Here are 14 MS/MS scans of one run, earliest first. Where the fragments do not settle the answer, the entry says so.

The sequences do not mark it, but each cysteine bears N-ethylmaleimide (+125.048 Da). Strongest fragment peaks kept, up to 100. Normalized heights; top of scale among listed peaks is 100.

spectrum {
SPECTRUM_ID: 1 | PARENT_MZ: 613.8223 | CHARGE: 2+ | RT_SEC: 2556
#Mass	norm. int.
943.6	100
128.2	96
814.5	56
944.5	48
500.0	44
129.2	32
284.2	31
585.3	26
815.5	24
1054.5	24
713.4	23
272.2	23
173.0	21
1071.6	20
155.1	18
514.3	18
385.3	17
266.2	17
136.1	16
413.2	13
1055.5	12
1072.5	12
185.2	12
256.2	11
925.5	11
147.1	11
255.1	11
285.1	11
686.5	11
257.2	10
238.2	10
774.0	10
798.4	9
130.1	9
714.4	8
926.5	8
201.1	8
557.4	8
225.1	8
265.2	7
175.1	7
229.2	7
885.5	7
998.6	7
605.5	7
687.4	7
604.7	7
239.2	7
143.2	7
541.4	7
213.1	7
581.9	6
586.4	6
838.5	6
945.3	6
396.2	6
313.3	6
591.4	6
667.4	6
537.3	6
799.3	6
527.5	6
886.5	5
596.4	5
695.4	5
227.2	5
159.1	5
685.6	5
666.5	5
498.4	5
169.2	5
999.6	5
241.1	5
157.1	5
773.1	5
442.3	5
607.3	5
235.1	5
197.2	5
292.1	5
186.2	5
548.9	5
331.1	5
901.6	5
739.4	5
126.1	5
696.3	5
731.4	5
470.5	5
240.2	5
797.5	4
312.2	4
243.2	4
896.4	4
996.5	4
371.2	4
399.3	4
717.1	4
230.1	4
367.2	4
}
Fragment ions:
175.1  y1
272.2  y2
385.3  y3
585.3  y5
814.5  y7
943.6  y8
1071.6  y9
284.2  b2
413.2  b3
157.1  y1-H2O
255.1  y2-NH3
797.5  y7-NH3
925.5  y8-H2O
1054.5  y9-NH3
266.2  b2-H2O
396.2  b3-NH3
128.2  a1
256.2  a2
514.3  b4 or y4
713.4  y6 or b6
586.4  y5+i
815.5  y7+i
944.5  y8+i
1055.5  y9-NH3+i
1072.5  y9+i
Peptide matches:
  [Acetyl]-IQETQAELPR | fairly high, 85%

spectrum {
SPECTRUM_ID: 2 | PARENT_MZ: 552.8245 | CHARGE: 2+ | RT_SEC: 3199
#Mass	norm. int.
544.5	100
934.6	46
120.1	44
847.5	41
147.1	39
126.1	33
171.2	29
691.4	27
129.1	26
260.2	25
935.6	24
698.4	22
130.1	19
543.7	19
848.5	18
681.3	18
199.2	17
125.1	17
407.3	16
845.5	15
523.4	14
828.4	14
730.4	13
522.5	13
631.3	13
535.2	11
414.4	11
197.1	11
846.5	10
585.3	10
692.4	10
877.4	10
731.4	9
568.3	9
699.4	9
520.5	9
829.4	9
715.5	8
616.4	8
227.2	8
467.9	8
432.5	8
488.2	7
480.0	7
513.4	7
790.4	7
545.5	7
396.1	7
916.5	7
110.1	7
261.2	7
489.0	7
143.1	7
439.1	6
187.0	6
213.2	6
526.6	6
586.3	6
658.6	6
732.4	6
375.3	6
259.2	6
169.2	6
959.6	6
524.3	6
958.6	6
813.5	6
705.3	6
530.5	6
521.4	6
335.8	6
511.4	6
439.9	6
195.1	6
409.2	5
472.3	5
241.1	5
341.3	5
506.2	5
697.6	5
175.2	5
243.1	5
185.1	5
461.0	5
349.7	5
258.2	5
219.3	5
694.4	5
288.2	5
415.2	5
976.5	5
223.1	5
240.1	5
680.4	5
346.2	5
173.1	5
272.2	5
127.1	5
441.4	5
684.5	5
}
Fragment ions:
147.1  y1
260.2  y2
407.3  y3
520.5  y4
691.4  y6
790.4  y7
847.5  y8
934.6  y9
171.2  b1
258.2  b2
585.3  b6
698.4  b7
845.5  b8
958.6  b9
129.1  y1-H2O
616.4  y5-H2O
240.1  b2-H2O
241.1  b2-NH3
568.3  b6-NH3
680.4  b7-H2O
681.3  b7-NH3
828.4  b8-NH3
143.1  a1
414.4  b4 or b8-H2O^2
543.7  p-H2O^2
120.1  imm F
692.4  y6+i
699.4  b7+i
829.4  b8-NH3+i
846.5  b8+i
848.5  y8+i
935.6  y9+i
Peptide matches:
  [Acetyl]-KSGVGNIFIK | fairly high, 90%

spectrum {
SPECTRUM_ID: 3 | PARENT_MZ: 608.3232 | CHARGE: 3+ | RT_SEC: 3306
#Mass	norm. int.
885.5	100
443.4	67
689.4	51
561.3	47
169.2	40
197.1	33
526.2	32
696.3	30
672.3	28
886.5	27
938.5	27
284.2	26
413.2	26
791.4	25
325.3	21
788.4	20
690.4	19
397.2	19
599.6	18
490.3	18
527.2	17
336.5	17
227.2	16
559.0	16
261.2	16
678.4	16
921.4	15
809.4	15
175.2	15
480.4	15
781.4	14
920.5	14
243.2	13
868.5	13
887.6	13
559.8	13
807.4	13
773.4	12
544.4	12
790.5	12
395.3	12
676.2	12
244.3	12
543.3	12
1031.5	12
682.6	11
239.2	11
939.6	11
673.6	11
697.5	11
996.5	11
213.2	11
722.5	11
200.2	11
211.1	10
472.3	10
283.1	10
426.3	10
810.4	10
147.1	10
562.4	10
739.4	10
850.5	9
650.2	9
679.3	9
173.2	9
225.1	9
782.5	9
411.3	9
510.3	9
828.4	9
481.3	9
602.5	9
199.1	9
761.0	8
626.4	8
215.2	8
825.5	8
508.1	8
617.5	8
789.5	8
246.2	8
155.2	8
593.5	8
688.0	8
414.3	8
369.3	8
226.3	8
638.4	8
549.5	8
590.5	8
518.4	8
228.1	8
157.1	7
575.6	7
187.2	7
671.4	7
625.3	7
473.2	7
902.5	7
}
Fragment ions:
147.1  y1
261.2  y2
490.3  y4
561.3  y5
689.4  y6
788.4  y7
885.5  y8
443.4  y8^2
413.2  b3
510.3  b4
284.2  b5^2
696.3  b6
809.4  b7
938.5  b8
518.4  b9^2
243.2  y2-H2O
472.3  y4-H2O
543.3  y5-H2O
671.4  y6-H2O
672.3  y6-NH3
283.1  b2-NH3
678.4  b6-H2O
791.4  b7-H2O
920.5  b8-H2O
414.3  b3+i
562.4  y5+i
690.4  y6+i
789.5  y7+i
810.4  b7+i
886.5  y8+i
939.6  b8+i
Peptide matches:
  [Acetyl]-EKLPGELEPVQATQNK | medium, 70%

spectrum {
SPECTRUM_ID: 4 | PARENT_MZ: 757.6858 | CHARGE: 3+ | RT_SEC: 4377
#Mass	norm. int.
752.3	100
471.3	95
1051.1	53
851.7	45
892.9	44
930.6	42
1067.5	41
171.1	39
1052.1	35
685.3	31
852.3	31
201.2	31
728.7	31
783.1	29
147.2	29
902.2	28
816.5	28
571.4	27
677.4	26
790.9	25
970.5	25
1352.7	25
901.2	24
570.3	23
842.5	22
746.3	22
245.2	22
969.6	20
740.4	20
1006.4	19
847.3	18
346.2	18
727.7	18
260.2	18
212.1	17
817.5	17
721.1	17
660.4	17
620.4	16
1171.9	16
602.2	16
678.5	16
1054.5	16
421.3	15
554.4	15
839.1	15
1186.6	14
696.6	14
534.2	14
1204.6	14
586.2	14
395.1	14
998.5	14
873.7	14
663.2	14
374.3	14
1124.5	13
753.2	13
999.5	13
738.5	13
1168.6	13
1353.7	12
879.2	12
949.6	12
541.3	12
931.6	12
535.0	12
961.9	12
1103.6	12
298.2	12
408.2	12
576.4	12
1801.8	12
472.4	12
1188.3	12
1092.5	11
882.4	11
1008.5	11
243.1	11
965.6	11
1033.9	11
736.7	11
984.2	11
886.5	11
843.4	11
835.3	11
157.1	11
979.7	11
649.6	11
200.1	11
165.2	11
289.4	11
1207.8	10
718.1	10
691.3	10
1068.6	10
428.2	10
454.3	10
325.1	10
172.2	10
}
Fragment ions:
147.2  y1
260.2  y2
374.3  y3
471.3  y4
570.3  y5
685.3  y6
816.5  y7
930.6  y8
1067.5  y9
534.2  y9^2
1168.6  y10
1352.7  y12
790.9  y13^2
847.3  y14^2
969.6  y16^2
1051.1  y17^2
171.1  b1
691.3  b5
346.2  b5^2
1103.6  b8
1204.6  b9
728.7  b11^2
851.7  b13^2
901.2  b14^2
949.6  b15^2
1006.4  b16^2
454.3  y4-NH3
998.5  b7-H2O
842.5  b13-H2O^2
472.4  y4+i
817.5  y7+i
931.6  y8+i
1068.6  y9+i
1353.7  y12+i
Peptide matches:
  [Acetyl]-KYEDICPSTHNMDVPNIK | fairly high, 90%

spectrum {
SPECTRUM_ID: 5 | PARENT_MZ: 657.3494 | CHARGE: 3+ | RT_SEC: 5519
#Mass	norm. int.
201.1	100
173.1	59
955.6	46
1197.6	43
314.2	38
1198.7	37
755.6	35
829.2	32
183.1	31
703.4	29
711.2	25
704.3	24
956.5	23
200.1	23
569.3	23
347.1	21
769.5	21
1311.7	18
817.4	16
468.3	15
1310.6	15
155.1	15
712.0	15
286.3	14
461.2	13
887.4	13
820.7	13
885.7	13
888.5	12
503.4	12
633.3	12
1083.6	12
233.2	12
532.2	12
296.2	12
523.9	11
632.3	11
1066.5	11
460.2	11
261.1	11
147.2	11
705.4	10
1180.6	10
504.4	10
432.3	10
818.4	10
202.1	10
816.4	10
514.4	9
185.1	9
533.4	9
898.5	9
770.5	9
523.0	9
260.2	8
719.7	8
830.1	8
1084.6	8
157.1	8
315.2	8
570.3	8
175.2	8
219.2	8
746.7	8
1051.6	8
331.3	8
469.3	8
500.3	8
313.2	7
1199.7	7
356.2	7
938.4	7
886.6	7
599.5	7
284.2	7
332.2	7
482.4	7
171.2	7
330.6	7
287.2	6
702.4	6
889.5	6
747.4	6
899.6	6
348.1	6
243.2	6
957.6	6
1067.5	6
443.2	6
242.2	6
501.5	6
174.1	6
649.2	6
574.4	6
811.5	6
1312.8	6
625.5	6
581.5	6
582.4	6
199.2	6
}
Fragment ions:
147.2  y1
260.2  y2
331.3  y3
468.3  y4
569.3  y5
769.5  y7
898.5  y8
955.6  y9
1083.6  y10
1197.6  y11
599.5  y11^2
1310.6  y12
755.6  y14^2
829.2  y15^2
885.7  y16^2
201.1  b2
314.2  b3
461.2  b4
532.2  b5
887.4  b8
820.7  b15^2
242.2  y2-H2O
243.2  y2-NH3
1066.5  y10-NH3
1180.6  y11-NH3
183.1  b2-H2O
296.2  b3-H2O
443.2  b4-H2O
514.4  b5-H2O
811.5  b15-H2O^2
173.1  a2
286.3  a3
632.3  a6
570.3  y5+i
770.5  y7+i
899.6  y8+i
956.5  y9+i
1067.5  y10-NH3+i
1084.6  y10+i
1198.7  y11+i
Peptide matches:
  [Acetyl]-SALFAQINQGESITHALK | fairly high, 85%

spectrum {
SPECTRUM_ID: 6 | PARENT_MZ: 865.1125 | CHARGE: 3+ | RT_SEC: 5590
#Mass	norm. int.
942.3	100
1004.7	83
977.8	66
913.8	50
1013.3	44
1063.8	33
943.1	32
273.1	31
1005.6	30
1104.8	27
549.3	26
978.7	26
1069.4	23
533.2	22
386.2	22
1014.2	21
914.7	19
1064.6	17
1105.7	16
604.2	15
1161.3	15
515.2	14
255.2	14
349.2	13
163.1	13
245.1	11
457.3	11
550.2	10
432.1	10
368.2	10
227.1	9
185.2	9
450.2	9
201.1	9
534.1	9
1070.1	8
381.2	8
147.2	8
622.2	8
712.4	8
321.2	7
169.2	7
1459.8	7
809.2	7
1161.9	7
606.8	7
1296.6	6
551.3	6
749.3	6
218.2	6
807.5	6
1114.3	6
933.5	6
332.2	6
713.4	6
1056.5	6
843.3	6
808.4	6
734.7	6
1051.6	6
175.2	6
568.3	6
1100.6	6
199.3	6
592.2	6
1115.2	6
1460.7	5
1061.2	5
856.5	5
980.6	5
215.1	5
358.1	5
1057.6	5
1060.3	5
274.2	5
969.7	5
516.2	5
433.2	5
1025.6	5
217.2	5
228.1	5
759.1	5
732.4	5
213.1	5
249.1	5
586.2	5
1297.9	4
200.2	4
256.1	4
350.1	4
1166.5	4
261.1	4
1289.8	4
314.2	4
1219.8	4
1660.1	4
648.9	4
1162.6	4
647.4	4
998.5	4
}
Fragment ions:
147.2  y1
218.2  y2
381.2  y3
549.3  y5
712.4  y6
843.3  y7
807.5  y14^2
1004.7  y18^2
1069.4  y19^2
1104.8  y20^2
1161.3  y21^2
273.1  b2
386.2  b3
457.3  b4
586.2  b5
980.6  b9
201.1  y2-NH3
1025.6  y9-H2O
255.2  b2-H2O
368.2  b3-H2O
568.3  b5-H2O
245.1  a2
358.1  a3
550.2  y5+i
Peptide matches:
  [Acetyl]-TELAEPIAIRPTSETVMYPAYAK | fairly high, 85%

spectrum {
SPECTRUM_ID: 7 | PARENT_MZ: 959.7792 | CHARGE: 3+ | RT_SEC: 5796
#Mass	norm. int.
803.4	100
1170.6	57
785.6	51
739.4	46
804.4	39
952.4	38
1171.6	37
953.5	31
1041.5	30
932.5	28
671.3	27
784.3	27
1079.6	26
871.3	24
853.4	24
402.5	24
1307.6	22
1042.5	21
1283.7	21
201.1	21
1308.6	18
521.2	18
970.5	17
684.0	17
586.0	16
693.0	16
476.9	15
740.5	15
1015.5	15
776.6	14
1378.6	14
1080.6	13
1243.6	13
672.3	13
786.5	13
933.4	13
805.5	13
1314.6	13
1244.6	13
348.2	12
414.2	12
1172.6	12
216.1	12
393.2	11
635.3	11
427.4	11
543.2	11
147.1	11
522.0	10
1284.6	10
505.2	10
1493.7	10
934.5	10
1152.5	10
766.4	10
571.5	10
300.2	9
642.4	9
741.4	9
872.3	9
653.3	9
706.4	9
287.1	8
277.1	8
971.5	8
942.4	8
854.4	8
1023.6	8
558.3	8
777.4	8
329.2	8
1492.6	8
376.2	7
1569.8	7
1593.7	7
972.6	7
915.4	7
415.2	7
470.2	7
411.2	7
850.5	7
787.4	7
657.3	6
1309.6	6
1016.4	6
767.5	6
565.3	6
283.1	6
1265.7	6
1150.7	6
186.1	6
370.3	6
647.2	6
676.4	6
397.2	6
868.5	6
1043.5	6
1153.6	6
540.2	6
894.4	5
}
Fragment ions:
147.1  y1
393.2  y3
521.2  y4
635.3  y5
706.4  y6
803.4  y7
402.5  y7^2
932.5  y8
1079.6  y9
540.2  y9^2
1307.6  y10
1378.6  y11
1492.6  y12
1593.7  y13
376.2  y3-NH3
915.4  y8-NH3
397.2  b3-H2O
804.4  y7+i
933.4  y8+i
1080.6  y9+i
1308.6  y10+i
Peptide matches:
  [Carbamyl]-AYHEQLSVAEITNACFEPANQM[Oxidation]VK | low, 45%

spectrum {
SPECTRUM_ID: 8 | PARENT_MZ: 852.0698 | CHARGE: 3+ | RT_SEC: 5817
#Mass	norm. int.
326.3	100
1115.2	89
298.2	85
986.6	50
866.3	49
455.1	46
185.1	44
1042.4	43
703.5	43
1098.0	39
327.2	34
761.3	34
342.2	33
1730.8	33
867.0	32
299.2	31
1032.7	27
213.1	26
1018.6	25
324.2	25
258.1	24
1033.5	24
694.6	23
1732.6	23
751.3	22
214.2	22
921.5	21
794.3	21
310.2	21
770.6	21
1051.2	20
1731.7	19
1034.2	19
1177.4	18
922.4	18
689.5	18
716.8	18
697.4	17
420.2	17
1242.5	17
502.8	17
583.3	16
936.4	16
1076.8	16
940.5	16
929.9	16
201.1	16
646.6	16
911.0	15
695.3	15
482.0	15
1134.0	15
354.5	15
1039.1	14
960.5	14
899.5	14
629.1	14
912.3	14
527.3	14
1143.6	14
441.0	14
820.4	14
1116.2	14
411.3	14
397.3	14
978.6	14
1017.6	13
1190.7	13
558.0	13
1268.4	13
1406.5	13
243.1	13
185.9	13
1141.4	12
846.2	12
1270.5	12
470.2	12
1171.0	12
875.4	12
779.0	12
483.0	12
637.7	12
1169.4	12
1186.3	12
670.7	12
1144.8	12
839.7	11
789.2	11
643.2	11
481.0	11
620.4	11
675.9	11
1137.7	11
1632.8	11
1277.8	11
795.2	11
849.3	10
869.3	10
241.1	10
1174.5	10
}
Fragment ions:
310.2  y2
411.3  y3
527.3  y8^2
1268.4  y10
703.5  y11^2
1730.8  y14
866.3  y14^2
929.9  y15^2
986.6  y16^2
1115.2  y18^2
326.3  b2
455.1  b3
583.3  b4
921.5  b7
1018.6  b8-H2O
298.2  a2
694.6  b11^2 or y11-H2O^2
846.2  p-H2O^3
1731.7  y14+i
Peptide matches:
  [Delta:H(2)C(2)]-IWEQIQPDLHTNDECVATYK | fairly high, 90%

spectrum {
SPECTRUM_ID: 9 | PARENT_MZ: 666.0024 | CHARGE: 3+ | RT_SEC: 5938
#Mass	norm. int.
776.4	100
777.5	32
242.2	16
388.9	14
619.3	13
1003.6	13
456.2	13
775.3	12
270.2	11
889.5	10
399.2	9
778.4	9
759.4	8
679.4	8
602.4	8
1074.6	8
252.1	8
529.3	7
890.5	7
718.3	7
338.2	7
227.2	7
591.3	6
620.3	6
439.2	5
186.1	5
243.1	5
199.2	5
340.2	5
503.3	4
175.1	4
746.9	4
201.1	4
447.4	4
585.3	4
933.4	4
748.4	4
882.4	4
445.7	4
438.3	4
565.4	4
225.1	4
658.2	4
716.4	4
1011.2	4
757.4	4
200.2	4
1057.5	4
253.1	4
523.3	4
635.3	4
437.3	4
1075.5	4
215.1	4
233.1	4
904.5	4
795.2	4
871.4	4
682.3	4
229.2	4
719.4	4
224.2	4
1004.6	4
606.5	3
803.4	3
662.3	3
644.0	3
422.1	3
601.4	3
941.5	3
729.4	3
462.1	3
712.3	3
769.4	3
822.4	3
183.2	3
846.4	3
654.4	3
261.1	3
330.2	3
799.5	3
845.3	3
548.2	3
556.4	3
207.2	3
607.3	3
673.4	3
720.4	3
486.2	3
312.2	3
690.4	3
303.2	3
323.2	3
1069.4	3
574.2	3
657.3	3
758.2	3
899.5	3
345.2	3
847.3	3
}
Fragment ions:
175.1  y1
338.2  y2
437.3  y3
565.4  y4
679.4  y5
776.4  y6
388.9  y6^2
889.5  y7
1003.6  y8
1074.6  y9
270.2  b2
399.2  b3
456.2  b4
619.3  b5
718.3  b6
775.3  b7
759.4  y6-NH3
252.1  b2-H2O
438.3  b4-H2O
439.2  b4-NH3
757.4  b7-H2O
242.2  a2
620.3  b5+i
719.4  b6+i
777.5  y6+i
1004.6  y8+i
1075.5  y9+i
Peptide matches:
  [Acetyl]-NLEGYVGFANLPNQVYR | fairly high, 85%

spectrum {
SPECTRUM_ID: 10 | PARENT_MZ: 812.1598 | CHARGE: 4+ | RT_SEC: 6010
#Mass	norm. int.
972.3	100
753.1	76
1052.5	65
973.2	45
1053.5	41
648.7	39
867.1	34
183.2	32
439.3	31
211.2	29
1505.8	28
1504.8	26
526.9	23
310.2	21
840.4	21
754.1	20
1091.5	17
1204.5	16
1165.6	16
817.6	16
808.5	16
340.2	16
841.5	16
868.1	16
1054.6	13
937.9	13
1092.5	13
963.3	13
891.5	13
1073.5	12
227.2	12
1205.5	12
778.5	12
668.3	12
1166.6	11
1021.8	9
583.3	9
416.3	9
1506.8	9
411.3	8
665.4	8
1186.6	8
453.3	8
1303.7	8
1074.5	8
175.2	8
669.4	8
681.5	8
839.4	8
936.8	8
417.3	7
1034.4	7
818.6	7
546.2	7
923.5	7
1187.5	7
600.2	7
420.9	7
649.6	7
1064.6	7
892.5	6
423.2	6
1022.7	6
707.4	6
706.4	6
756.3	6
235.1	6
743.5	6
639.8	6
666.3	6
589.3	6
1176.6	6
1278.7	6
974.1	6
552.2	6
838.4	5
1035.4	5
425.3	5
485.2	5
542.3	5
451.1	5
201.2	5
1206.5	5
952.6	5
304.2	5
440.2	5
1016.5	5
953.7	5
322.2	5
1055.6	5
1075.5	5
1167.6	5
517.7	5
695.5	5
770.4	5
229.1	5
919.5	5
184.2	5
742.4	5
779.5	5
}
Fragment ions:
175.2  y1
416.3  y3
668.3  y5
840.4  y7
420.9  y7^2
1052.5  y9
526.9  y9^2
1165.6  y10
583.3  y10^2
1278.7  y11
639.8  y11^2
1504.8  y13
753.1  y13^2
817.6  y14^2
867.1  y15^2
923.5  y16^2
972.3  y17^2
648.7  y17^3
1021.8  y18^2
937.9  y24^3
235.1  b2
322.2  b3
919.5  b7
1034.4  b8
1091.5  b9
1204.5  b10
1303.7  b11
808.5  y14-H2O^2
304.2  b3-H2O
1016.5  b8-H2O
1073.5  b9-H2O
1186.6  b10-H2O
1176.6  a10
1035.4  b8+i
1053.5  y9+i
1092.5  b9+i
1166.6  y10+i
1205.5  b10+i
Peptide matches:
  YASICQQN[Deamidated]GIVPIVEPEILPDGDHDLKR | fairly high, 95%

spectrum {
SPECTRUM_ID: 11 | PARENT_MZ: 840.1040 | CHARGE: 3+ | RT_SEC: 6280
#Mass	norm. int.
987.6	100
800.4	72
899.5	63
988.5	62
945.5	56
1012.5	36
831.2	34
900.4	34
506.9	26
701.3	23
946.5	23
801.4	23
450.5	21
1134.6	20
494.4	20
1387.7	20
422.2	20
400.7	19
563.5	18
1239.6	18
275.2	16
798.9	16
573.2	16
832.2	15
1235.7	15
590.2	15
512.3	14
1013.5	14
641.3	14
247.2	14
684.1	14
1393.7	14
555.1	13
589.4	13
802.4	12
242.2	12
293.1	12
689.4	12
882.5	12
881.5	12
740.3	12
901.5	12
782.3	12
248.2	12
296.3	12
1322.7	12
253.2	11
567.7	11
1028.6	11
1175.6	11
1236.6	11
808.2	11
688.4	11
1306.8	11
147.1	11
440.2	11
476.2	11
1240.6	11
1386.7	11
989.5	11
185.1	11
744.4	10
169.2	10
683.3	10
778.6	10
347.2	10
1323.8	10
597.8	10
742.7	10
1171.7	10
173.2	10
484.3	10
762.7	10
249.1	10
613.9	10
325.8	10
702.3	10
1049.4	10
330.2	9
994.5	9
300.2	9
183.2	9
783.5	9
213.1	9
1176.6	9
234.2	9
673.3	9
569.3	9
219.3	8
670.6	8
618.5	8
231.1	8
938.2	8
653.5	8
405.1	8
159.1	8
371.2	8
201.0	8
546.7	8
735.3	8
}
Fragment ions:
147.1  y1
248.2  y2
347.2  y3
476.2  y4
589.4  y5
688.4  y6
987.6  y9
494.4  y9^2
1134.6  y10
618.5  y11^2
1393.7  y13
573.2  b5
701.3  b6
800.4  b7
899.5  b8
1012.5  b9
231.1  y2-NH3
683.3  b6-H2O
881.5  b8-H2O
882.5  b8-NH3
994.5  b9-H2O
673.3  a6
330.2  a3 or y3-NH3
702.3  b6+i
801.4  b7+i
900.4  b8+i
988.5  y9+i
1013.5  b9+i
Peptide matches:
  [Carbamyl]-LNSNTQVVLLSATM[Oxidation]PSDVLEVTK | low, 40%

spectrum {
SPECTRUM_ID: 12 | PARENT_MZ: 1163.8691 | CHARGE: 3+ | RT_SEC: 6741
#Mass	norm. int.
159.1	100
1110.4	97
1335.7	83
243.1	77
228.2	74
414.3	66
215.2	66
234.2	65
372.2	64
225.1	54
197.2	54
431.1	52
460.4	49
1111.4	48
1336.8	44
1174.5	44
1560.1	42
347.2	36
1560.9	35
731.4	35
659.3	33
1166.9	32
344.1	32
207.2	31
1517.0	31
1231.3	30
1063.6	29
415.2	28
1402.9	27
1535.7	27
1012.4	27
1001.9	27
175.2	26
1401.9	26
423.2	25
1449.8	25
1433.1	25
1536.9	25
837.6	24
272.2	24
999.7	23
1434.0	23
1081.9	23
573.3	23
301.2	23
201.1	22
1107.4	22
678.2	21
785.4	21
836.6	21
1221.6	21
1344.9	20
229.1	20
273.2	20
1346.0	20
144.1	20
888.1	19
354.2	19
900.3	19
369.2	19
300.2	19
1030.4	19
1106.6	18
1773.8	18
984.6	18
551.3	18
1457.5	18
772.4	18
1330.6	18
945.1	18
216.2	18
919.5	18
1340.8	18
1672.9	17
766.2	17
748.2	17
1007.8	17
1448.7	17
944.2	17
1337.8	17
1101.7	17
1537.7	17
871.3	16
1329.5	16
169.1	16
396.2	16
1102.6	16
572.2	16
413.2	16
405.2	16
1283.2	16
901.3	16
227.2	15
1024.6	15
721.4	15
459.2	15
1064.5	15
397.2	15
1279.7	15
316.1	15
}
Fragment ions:
234.2  y2
347.2  y3
460.4  y4
573.3  y5
731.4  y7
919.5  y9
1063.6  y11
1221.6  y13
1335.7  y15
1448.7  y16
1535.7  y17
1672.9  y18
1773.8  y19
944.2  y20^2
1081.9  y22^2
1110.4  y23^2
1174.5  y24^2
1344.9  y26^2
1560.1  y29^2
243.1  b2
372.2  b3
459.2  b4
1030.4  b7
1106.6  b18^2
225.1  b2-H2O
354.2  b3-H2O
1457.5  b11-H2O
144.1  a1
215.2  a2
344.1  a3
1012.4  b16-H2O^2 or b7-H2O
1064.5  y11+i
1336.8  y15+i
1536.9  y17+i
Peptide matches:
  [Acetyl]-EAESCDCLQGFQLTHSLGGGTGSGMGTLLISK | very low, 35%
  [Acetyl]-EAESCDCLQGFQLTHSLGGGTGSGMGTLLLSK | very low, 35%

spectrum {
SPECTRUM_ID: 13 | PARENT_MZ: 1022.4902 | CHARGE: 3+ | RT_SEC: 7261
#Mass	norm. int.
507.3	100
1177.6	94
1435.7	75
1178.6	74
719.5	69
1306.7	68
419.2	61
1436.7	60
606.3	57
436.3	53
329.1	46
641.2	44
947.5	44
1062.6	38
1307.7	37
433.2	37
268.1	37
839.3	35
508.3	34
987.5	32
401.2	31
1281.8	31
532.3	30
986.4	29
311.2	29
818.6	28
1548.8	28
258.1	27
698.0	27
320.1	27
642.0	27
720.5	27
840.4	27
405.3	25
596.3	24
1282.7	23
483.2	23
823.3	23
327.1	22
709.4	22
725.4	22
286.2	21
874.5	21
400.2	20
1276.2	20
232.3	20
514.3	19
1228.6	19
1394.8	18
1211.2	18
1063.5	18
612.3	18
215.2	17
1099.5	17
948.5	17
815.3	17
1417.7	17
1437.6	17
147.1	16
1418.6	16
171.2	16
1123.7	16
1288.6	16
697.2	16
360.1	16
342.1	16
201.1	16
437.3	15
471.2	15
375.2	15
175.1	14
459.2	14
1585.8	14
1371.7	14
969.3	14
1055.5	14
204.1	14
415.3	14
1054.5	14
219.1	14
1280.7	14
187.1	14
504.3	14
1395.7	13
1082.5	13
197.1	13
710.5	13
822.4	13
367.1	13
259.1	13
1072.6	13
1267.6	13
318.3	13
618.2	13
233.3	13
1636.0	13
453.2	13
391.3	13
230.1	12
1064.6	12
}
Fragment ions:
175.1  y1
232.3  y2
436.3  y4
507.3  y5
606.3  y6
719.5  y7
818.6  y8
947.5  y9
1062.6  y10
1177.6  y11
1306.7  y12
1435.7  y13
1548.8  y14
1267.6  y22^2
215.2  b2
286.2  b3
433.2  b4
532.3  b5
419.2  y4-NH3
1288.6  y12-H2O
197.1  b2-H2O
268.1  b3-H2O
415.3  b4-H2O
514.3  b5-H2O
725.4  b7-H2O
187.1  a2
405.3  a4
504.3  a5
1228.6  a11
437.3  y4+i
508.3  y5+i
720.5  y7+i
948.5  y9+i
1063.5  y10+i
1178.6  y11+i
1307.7  y12+i
1436.7  y13+i
Peptide matches:
  ITAFVPNDGCLNFIEEN[Deamidated]DEVLVAGFGR | high, 98%

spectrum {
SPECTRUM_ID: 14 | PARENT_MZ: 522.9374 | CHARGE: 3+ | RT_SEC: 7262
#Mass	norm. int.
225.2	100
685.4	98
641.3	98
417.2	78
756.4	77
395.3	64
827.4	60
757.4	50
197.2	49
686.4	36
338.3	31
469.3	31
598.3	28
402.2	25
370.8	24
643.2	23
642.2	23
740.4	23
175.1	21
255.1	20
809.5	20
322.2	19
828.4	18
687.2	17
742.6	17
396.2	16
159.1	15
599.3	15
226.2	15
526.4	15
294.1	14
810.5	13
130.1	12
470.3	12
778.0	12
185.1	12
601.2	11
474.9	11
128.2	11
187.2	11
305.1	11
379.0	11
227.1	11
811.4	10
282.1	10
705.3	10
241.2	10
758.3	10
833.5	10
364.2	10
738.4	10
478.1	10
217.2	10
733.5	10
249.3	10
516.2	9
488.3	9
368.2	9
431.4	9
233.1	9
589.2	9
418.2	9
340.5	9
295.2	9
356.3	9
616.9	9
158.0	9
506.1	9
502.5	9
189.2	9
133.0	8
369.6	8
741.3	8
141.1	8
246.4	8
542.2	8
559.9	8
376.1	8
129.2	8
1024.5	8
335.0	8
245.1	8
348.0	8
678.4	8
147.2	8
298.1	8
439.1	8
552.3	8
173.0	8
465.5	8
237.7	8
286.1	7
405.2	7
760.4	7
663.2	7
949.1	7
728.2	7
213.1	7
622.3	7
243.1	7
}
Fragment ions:
175.1  y1
322.2  y2
469.3  y3
598.3  y4
685.4  y5
756.4  y6
827.4  y7
225.2  b2
338.3  b3
395.3  b4
526.4  b5
641.3  b6
740.4  b7
370.8  b7^2
738.4  y6-H2O
405.2  y7-H2O^2
197.2  a2
396.2  b4+i
470.3  y3+i
642.2  b6+i
686.4  y5+i
741.3  b7+i
828.4  y7+i
Peptide matches:
  [Delta:H(2)C(2)]-VVIGMDVAASEFFR | fairly high, 90%

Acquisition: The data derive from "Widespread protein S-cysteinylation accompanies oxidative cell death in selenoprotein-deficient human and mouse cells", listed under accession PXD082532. The study's record names Homo sapiens and Mus musculus. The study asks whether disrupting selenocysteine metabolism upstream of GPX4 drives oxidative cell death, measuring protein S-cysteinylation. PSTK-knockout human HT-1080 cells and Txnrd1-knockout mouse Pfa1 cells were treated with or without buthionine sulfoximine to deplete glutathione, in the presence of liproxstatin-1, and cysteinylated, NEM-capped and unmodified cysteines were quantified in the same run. Conditions of this sample: extract: in-gel tryptic digest. Peptides were generated by digestion with trypsin. Run on Orbitrap Fusion Lumos, fragmented with HCD. MS2 resolution: low (0.5 m/z tolerance).